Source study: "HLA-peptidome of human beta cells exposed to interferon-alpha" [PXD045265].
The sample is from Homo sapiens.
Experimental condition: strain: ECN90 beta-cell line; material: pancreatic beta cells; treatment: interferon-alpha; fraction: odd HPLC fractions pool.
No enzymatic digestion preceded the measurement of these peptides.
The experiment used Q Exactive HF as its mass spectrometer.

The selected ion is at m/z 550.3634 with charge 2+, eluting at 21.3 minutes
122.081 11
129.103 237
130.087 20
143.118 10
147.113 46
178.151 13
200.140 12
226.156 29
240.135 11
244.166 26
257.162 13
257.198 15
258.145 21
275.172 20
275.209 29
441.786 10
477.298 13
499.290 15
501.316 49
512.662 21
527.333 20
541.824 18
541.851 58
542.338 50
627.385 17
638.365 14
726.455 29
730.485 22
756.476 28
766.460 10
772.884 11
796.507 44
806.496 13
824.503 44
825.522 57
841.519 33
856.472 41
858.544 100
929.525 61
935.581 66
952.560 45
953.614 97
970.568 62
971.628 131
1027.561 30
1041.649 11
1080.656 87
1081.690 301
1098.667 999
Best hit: KIQEKVVKK [99%]
PTMs: none
Theoretical neutral mass: 1098.7125 Da
Matched intensity: 29%
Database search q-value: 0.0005
From protein: Protein diaphanous homolog 3 (DIAPH3, Q9NSV4)
Position in protein: 233-241
Order taken from the database: none
Annotation:
- y1-H2O, 129.10
- y1-NH3, 130.09
- y1, 147.11
- y2-H2O, 257.20
- y2, 275.21
- b4, 499.29
- precursor-NH3++, 541.85
- b5, 627.39
- b6, 726.46
- y6, 730.49
- b7, 825.52
- y7-NH3, 841.52
- y7, 858.54
- b8, 953.61
- y8, 971.63